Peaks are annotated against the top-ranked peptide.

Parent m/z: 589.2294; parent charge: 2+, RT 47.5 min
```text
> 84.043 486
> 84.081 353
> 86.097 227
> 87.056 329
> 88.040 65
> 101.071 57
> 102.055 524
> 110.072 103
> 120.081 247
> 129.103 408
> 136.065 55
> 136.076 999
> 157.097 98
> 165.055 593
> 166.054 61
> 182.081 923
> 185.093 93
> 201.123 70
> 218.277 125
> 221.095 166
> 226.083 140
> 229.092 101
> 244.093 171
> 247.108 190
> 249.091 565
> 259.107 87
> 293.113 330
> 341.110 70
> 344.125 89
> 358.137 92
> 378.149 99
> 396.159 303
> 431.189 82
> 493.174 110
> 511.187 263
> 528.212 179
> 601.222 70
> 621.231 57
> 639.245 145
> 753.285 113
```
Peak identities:
- y1+, 182.081
- b2+, 249.091
- b3+, 396.159
- b4+, 511.187
- b5+, 639.245
- b6+, 753.285
- y2-H2O+, 293.113
- b2-CH4SO+, 185.093
- b3-H2O+, 378.149
- b4-H2O+, 493.174
- b5-H2O+, 621.231
- a2+, 221.095
- internal-NN, 229.092
- internal-DQ, 244.093
- internal-DQN, 358.137
- E-H2O immonium, 84.043
- N immonium, 87.056
- D immonium, 88.040
- Q immonium, 101.071
- E immonium, 102.055
- F immonium, 120.081
- Y immonium, 136.076
Plausible peptides:
  M(+15.99)TFDQNNEY - firm
Modified residues: oxidation on M1
Calculated monoisotopic mass: 1176.4394 Da
Mass error: +4.2 ppm
Bond coverage: 6 of 8
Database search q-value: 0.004
Residues the ladder does not order: M1-T2, N7-E8

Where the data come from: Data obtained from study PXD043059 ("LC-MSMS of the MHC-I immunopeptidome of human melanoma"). Taxonomy: Homo sapiens. Note that the peptides were measured with no protease digestion. Acquisition instrument: orbitrap.